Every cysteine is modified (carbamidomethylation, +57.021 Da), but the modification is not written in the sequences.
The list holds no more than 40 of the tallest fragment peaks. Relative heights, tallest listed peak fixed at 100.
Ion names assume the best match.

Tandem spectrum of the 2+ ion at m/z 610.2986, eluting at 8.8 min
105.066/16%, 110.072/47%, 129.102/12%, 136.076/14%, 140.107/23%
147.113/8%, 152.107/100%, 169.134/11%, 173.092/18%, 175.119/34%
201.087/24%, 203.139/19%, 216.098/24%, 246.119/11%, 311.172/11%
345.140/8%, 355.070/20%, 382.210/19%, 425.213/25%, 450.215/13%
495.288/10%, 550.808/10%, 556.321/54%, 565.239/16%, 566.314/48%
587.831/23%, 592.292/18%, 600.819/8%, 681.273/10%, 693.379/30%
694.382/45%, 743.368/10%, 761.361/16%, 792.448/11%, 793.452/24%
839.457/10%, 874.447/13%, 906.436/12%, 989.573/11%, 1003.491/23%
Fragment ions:
129.10: y1-H2O
136.08: imm. Y
147.11: y1
173.09: a2
201.09: b2
743.37: y6
906.44: y7
Hits:
1. AEIYNK(cr)DGNK (40%)

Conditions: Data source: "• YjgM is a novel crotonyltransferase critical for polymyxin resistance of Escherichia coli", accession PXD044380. The sample analysed here came from Escherichia coli. The sample: material: whole-cell protein; genotype: wild type; extract: crotonyl-lysine peptide enrichment. enzyme=trypsin. The measurements used Q Exactive as the mass spectrometer and HCD for fragmentation.